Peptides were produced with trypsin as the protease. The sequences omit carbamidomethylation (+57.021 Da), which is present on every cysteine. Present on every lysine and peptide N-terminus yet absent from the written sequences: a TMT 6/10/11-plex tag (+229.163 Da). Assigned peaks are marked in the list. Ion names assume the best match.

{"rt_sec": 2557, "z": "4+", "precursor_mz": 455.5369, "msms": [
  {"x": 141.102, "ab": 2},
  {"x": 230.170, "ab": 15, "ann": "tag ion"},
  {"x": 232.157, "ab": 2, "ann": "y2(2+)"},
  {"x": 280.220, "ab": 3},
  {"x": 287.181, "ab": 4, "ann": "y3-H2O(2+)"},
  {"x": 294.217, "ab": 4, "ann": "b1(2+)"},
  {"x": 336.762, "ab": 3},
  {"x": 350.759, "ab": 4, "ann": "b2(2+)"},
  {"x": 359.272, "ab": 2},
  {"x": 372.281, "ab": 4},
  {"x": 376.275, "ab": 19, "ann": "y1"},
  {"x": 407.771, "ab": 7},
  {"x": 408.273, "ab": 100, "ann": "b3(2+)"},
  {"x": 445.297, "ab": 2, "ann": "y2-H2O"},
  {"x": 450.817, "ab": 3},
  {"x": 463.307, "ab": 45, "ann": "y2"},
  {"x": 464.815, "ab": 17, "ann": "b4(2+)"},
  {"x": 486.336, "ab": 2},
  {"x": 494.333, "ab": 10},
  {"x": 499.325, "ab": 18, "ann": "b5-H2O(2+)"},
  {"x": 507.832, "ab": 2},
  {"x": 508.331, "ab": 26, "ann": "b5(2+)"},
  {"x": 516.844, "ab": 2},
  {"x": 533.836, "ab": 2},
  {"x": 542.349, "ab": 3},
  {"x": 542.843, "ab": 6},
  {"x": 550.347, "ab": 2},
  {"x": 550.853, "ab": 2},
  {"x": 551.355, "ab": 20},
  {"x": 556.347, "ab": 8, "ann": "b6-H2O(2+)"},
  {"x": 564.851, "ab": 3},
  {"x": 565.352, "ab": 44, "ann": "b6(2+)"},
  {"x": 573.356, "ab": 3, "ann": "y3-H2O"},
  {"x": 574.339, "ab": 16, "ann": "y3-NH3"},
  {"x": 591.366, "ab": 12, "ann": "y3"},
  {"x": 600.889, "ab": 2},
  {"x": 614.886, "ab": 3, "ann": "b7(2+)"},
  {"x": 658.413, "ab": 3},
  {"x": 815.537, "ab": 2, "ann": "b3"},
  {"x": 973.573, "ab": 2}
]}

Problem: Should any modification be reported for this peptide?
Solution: No.

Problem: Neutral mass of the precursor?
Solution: By the relation M = (m/z − 1.00728) × 4, M is 1818.118 Da.

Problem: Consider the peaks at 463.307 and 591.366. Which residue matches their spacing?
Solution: The interval measures 128.059 and matches glutamine (Q), residue mass 128.059.

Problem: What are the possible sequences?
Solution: KLDLSNVQSK, firm, 99%